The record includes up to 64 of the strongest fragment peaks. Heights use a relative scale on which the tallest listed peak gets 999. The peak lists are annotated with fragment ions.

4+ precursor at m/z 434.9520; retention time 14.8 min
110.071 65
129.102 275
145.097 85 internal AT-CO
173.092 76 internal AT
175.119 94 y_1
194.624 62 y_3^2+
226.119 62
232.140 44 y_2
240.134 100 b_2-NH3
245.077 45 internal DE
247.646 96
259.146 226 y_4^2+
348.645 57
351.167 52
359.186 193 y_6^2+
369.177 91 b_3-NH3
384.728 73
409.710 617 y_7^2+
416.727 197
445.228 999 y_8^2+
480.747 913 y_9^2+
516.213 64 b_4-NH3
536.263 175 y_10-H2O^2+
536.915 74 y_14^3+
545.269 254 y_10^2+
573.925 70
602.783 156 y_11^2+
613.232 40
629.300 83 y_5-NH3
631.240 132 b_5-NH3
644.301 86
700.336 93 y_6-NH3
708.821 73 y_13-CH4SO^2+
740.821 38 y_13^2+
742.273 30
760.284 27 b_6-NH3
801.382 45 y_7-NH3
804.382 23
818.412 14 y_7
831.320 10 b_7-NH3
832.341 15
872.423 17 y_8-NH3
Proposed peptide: QKEM(+15.99)DEAATAEERGR, very strong
Molecular formula: C67H113N23O29S | Error: -0.4 ppm | Protein: Eukaryotic translation initiation factor 4 gamma 1 (EIF4G1, Q04637) | Position in protein: 865-879 | Organism: Homo sapiens | Precursor neutral mass: 1735.779 Da | Stretches of unproven order: E3-M4, A10-E11

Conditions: The sample was prepared from Homo sapiens. Protease used: trypsin. MS/MS fragmentation: HCD.